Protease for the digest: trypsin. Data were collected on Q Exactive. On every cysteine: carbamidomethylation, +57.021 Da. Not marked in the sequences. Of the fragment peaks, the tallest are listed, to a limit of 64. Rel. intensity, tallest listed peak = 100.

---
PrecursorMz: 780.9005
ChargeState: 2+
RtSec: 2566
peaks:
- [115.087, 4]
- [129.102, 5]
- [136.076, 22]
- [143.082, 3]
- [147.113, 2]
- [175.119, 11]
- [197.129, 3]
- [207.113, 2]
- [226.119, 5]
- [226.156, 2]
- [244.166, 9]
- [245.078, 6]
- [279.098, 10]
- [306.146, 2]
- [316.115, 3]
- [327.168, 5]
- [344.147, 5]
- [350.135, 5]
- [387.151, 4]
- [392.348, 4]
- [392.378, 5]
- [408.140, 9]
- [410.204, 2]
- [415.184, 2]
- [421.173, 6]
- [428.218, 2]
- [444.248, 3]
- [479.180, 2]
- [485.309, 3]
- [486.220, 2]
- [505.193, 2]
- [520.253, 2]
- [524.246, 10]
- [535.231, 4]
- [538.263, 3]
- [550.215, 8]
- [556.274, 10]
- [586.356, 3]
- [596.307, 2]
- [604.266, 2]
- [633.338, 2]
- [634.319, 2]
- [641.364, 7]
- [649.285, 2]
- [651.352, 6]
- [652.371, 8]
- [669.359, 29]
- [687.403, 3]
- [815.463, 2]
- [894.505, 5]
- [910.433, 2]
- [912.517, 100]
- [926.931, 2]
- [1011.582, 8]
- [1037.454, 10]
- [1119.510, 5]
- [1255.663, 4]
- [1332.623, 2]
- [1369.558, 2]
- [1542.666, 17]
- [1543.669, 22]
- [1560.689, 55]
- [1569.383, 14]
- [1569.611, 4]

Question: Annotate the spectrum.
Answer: y1 +K (147.11) | y2 +P (244.17) | y4 +QL (485.31) | y5 +T (586.36) | y6 +T (687.40) | y7 +Q (815.46) | y8 +P (912.52) | y9 +V (1011.58) | y11 +DE (1255.66) | b2 +AA (143.08) | b3 +Y (306.15) | b4 +D (421.17) | b5 +E (550.22) | b6 +V (649.29) | y1-H2O (129.10) | y2-H2O (226.16) | y8-H2O (894.51) | a2 (115.09) | int PQT (327.17) | int DEV (344.15) | int AYD (350.14) | int YDE (408.14) | int PQTT (428.22) | int TTQL (444.25) | int AYDE (479.18) | int PQTTQL (669.36) | immonium Y (136.08)

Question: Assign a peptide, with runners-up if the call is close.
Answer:
  AAYDEVPQTTQLPK - 99%
Further peaks fit a co-eluting peptide: LNNVDENIIACER, charge 2, m/z 780.38; its peaks: y1 (175.12) | y4 (535.23) | b5 (556.27) | y9 (1119.51) | y11 (1332.62)